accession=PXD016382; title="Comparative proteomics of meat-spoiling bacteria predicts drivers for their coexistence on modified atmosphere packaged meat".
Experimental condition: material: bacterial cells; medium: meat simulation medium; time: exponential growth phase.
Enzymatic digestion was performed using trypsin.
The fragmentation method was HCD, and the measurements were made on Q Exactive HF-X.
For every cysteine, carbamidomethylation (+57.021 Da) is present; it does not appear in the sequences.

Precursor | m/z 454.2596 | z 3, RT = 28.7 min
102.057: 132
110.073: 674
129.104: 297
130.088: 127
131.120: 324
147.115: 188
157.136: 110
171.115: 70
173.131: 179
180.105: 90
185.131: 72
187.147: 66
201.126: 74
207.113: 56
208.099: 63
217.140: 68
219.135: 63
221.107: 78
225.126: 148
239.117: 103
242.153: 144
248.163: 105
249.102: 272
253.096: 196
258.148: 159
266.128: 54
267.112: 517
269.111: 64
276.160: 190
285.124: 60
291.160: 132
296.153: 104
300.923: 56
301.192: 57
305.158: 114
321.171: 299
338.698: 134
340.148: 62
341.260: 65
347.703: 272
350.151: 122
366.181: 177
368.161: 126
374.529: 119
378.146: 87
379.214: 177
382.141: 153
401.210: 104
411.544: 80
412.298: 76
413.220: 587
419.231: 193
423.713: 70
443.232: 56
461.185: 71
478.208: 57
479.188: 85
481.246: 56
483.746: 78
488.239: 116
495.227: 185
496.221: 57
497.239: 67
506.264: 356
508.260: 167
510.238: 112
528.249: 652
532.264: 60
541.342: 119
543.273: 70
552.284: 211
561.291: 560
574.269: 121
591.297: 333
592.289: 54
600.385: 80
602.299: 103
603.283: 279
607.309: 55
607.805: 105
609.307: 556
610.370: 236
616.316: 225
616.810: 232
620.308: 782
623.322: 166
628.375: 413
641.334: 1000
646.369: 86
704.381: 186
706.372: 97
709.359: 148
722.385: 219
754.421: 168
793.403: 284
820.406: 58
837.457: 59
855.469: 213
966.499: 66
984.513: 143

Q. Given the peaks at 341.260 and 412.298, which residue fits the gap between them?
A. The gap comes to 71.038. The residue that fits is alanine (A), residue mass 71.037.

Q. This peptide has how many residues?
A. A total of 13 residues.

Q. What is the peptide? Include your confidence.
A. KVLAESINSGNTK, probability 99%

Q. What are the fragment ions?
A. 620.308 = y6; 628.375 = b6; 506.264 = y5; 129.104 = y1-H2O; 603.283 = y6-NH3; 610.370 = b6-H2O; 419.231 = y4; 147.115 = y1; 102.057 = imm(E); 130.088 = y1-NH3; 541.342 = b5; 248.163 = y2; 602.299 = y6-H2O; 412.298 = b4; 341.260 = b3
Looks chimeric with: LQHETILDHEK, 3+, precursor 454.91. Ions: 242.153 = b2; 276.160 = y2; 379.214 = b3; 413.220 = y3; 508.260 = b4; 528.249 = y4; 609.307 = b5; 641.334 = y5; 754.421 = y6; 855.469 = y7; 984.513 = y8